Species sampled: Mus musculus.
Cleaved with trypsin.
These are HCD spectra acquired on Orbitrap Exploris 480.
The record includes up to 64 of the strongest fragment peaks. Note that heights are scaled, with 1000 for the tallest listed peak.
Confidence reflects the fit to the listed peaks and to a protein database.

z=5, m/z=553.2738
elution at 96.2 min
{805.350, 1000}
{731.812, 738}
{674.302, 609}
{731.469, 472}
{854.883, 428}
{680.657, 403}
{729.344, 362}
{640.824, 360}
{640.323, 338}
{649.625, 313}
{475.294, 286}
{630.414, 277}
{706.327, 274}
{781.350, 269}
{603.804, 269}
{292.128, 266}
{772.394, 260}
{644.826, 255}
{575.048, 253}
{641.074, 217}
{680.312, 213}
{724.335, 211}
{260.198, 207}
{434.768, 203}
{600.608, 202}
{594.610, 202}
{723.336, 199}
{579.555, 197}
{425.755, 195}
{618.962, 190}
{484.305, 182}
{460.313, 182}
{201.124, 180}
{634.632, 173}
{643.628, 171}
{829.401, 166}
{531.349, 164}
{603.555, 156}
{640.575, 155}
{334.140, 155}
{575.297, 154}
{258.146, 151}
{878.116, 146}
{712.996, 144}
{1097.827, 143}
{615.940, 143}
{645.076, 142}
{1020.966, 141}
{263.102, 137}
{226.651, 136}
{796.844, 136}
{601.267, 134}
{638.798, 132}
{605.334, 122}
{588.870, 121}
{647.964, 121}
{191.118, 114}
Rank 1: DAFDAGERPSFDRDTDVHTVASLLK
Match confidence: 0.90
Modifications: none
Calculated mass: 2761.3307 Da
Intensity explained: 19%
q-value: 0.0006
Protein: Rho GTPase-activating protein 25 (Arhgap25, Q8BYW1)
Protein positions: 213-237
Residues whose order the peaks leave open: D1-F3, D4-D16, S22-L23, L24-K25
Marked peaks: 260.198 = y(2), 460.313 = y(4), 531.349 = y(5), 630.414 = y(6), 731.469 = y(7), 434.768 = y(8) 2+, 484.305 = y(9) 2+, 334.140 = b(3), 425.755 = y(8)-H2O 2+, 475.294 = y(9)-H2O 2+, 781.350 = b(14)-H2O 2+